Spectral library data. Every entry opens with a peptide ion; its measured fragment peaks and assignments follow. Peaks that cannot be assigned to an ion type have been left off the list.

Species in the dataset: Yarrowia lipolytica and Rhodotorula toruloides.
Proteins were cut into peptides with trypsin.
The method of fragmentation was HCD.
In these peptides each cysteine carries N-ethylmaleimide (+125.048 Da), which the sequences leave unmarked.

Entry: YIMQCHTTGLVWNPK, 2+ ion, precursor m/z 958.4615
129.101 6 = y1-H2O
136.075 10 = imm. Y
147.111 5 = y1
159.091 11 = imm. W
226.151 15 = y2-H2O
244.163 100 = y2
249.158 36 = a2
260.104 11 = int MQ
277.151 31 = b2
341.181 12 = y3-NH3
358.206 27 = y3
408.191 9 = b3
544.282 23 = y4
643.344 15 = y5
690.838 19 = y11 2+
745.857 11 = y12-H2O 2+
746.354 13 = y12-NH3 2+
811.379 10 = y13-H2O 2+
813.456 19 = y7
820.382 71 = y13 2+
901.359 13 = b6
914.493 26 = y8
949.448 36 = prec-H2O 2+
1002.405 10 = b7
1015.547 31 = y9
1103.449 8 = b8
1152.603 36 = y10
1160.463 9 = b9
1273.556 33 = b10
1372.622 47 = b11
1380.656 29 = y11
1508.705 18 = y12
1558.702 18 = b12
1639.749 16 = y13
1672.737 45 = b13
Probability correct: 99%

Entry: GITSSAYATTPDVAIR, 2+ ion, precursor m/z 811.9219
136.076 5 = imm. Y
143.118 11 = a2
171.113 7 = b2
175.119 8 = y1
272.162 8 = b3
288.202 3 = y2
341.183 7 = b4-H2O
359.239 6 = y3
393.176 4 = int SAYA
428.214 4 = b5-H2O
458.312 18 = y4
499.254 9 = b6-H2O
517.264 8 = b6
662.317 6 = b7-H2O
670.392 46 = y6
680.325 4 = b7
751.367 5 = b8
771.438 31 = y7
802.929 6 = prec-H2O 2+
872.489 74 = y8
943.527 91 = y9
1106.591 100 = y10
1177.626 39 = y11
1246.635 4 = y12-H2O
1264.658 24 = y12
1351.693 15 = y13
Probability correct: 99%

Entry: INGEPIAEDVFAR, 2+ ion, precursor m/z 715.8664
120.080 10 = imm. F
175.117 10 = y1
228.133 12 = b2
285.152 9 = b3
301.112 12 = int NGE
509.266 21 = y9 2+
607.308 10 = y5
736.346 9 = y6
807.397 14 = y7
1000.510 10 = y9-NH3
1001.507 12 = y9-NH3 M+1
1017.523 100 = y9
1203.578 20 = y11
Probability correct: 99%